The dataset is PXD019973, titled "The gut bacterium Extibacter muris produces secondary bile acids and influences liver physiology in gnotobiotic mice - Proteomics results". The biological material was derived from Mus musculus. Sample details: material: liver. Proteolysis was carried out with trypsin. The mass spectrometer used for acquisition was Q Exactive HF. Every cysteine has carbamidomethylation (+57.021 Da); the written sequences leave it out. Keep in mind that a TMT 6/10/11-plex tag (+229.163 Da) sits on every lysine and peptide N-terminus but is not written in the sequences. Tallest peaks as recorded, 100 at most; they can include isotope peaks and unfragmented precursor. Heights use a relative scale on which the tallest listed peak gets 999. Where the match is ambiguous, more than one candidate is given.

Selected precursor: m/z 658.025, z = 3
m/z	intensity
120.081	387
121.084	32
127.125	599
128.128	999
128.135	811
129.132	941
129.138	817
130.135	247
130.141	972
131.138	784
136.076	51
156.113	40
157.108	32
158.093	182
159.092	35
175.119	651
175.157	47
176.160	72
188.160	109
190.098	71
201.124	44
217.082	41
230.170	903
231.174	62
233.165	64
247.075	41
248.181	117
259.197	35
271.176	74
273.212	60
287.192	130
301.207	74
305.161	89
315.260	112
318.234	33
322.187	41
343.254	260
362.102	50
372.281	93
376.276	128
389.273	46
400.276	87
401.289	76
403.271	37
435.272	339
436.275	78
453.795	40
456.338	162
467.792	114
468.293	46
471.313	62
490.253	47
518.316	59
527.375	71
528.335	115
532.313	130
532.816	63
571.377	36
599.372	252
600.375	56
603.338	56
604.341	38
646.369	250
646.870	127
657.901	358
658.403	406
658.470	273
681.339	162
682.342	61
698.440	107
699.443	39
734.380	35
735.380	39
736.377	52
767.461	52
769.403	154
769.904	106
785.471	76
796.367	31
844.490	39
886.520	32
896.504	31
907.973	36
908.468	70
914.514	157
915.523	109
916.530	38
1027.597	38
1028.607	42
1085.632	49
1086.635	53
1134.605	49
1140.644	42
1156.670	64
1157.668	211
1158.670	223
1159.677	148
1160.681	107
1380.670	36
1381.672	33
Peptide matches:
  AKFEELN[+0.9840]MDLFR (prob. 99%)
Matched intensity: 64%
Protein's organism: Mus musculus
Residues the ladder does not order: K2-F3, M8-D9
Marked peaks: 120.08 (imm(F)), 121.08 (imm(F) isotope), 127.13 (reporter ion), 128.13 (reporter ion), 128.14 (reporter ion), 129.13 (reporter ion), 129.14 (reporter ion), 130.14 (reporter ion), 130.14 (reporter ion), 131.14 (reporter ion), 157.11 (y1-H2O), 158.09 (y1-NH3), 175.12 (y1), 230.17 (intact tag), 231.17 (intact tag isotope), 273.21 (a1), 301.21 (b1), 305.16 (y2-NH3), 322.19 (y2), 362.10 (internal N[+0.9840]MD), 403.27 (b3^2+), 435.27 (y3), 436.28 (y3 isotope), 467.79 (b4^2+), 468.29 (b4^2+ isotope), 532.31 (b5^2+), 532.82 (b5^2+ isotope), 646.37 (b7^2+), 646.87 (b7^2+ isotope), 681.34 (y5), 682.34 (y5 isotope), 769.40 (b9^2+), 769.90 (b9^2+ isotope), 796.37 (y6)